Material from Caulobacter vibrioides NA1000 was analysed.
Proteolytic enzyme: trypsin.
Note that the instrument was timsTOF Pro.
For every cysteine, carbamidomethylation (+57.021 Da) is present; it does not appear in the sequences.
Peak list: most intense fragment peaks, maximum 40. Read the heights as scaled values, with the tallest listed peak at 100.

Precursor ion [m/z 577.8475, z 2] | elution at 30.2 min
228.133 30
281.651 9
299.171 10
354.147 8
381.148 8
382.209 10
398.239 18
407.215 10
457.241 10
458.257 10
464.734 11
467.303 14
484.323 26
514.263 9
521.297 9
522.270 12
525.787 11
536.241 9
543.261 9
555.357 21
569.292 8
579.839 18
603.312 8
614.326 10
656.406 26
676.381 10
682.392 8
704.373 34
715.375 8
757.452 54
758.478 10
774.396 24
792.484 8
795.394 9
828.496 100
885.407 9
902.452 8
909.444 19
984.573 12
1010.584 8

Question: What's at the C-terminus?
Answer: Arginine, written R.

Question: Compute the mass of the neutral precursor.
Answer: Computed: 1153.680 Da. Method: (m/z − 1.00728) × 2.

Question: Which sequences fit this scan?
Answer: {"VAGVATTAPLVR": "99%"}

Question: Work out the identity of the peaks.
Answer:
- y4, 484.323
- y5 +A, 555.357
- y6 +T, 656.406
- y7 +T, 757.452
- y8 +A, 828.496
- y10 +GV, 984.573
- b3 +VAG, 228.133
- b5 +VA, 398.239
- AGVA internal, 299.171

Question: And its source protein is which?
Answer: Biotin carboxylase (CCNA_03320, A0A0H3CBA7), residues 415 to 426.

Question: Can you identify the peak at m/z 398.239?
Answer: The ion at m/z 398.239 is b5, corresponding to the first 5 residues (VAGVA), charge 1+.

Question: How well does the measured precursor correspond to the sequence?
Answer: A theoretical m/z of 577.8482 puts the error at -1.3 ppm.

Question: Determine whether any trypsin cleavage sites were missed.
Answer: No site was missed.